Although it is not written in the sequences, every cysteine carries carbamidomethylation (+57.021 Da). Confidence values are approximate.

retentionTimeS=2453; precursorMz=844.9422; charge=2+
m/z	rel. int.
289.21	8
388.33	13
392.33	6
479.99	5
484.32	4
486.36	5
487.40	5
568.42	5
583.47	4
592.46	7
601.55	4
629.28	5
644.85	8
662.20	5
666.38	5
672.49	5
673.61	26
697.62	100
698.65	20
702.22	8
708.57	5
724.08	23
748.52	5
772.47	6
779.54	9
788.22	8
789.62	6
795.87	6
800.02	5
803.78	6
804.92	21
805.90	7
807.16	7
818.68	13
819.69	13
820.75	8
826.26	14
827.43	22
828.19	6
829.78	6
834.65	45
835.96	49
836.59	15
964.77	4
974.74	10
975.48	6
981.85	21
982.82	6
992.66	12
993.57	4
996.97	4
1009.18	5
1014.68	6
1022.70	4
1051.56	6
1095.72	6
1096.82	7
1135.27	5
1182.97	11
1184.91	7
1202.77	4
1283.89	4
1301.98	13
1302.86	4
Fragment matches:
289.21	y3
388.33	y4
697.62	y7
834.65	y8
981.85	y9
1095.72	y10
1182.97	y11
673.61	y12++
724.08	y13++
708.57	b6
992.66	b8
1202.77	b10
1301.98	b11
974.74	b8-H2O
975.48	b8-NH3
1283.89	b11-H2O
835.96	precursor-H2O++
698.65	y7 isotope
982.82	y9 isotope
993.57	b8 isotope
1302.86	b11 isotope
Leading candidate: ELTYSNFHPLVVGGR
Confidence: 99%
Other possibilities: none found
Monoisotopic mass: 1687.8682 Da; Precursor mass error: +1.0 ppm; Share of listed intensity explained: 56%; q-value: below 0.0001; Precursor neutral mass: 1687.870 Da; Residues the ladder does not order: E1-L2, P9-L10, G13-R15

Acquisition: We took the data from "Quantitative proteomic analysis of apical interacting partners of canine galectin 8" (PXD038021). Origin (species): Canis lupus familiaris. Conditions of this sample: treatment: GST-galectin 8 pull-down; extract: apical biotinylation and two-step affinity purification. Proteins were subjected to digestion with trypsin. Instrument used: LTQ Orbitrap Elite. Fragmentation used: CID. MS2 resolution: low (0.5 m/z tolerance).